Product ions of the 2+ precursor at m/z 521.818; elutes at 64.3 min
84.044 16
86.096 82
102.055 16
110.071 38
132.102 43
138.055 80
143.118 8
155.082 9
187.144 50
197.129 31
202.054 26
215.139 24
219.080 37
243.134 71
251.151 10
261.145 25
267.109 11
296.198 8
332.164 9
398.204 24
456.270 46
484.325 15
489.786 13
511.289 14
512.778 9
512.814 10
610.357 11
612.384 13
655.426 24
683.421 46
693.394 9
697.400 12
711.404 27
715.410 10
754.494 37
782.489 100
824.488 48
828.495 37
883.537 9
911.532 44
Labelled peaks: 132.102: y1 | 261.145: y2 | 715.410: y6 | 828.495: y7 | 215.139: b2 | 484.325: b4 | 612.384: b5 | 683.421: b6 | 782.489: b7 | 911.532: b8 | 456.270: b8^2 | 243.134: y2-H2O | 697.400: y6-H2O | 197.129: b2-H2O | 187.144: a2 | 655.426: a6 | 754.494: a7 | 883.537: a8 | 512.814: precursor-H2O^2 | 84.044: imm. E-H2O | 86.096: imm. L/I | 102.055: imm. E
Top hit: TLLRQAVEL (99%)
Modifications: none | Calculated monoisotopic mass: 1041.6182 Da | Cleavages seen: 7 of 8 | Protein: WD repeat-containing protein 26 (WDR26, Q9H7D7) | Protein positions: 303-311
Likely also present: AM(ox)LTVLHEI, charge 2, m/z 521.78; its peaks: 219.080: b2 | 332.164: b3 | 398.204: y3 | 511.289: y4 | 610.357: y5 | 711.404: y6 | 824.488: y7

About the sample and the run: Origin (species): Homo sapiens. Sample conditions: run type: fraction series; strain: SK-N-MC expressing HLA-A*02:01; material: cells; health: Ewing sarcoma; treatment: interferon gamma; dose: 100 IU/mL; time: 24 h; extract: HLA class I peptides (bb7.2 immunoprecipitation); fraction: 2. Keep in mind that nobody digested this sample with a protease before measuring it. Data were collected with HCD fragmentation on Orbitrap Fusion.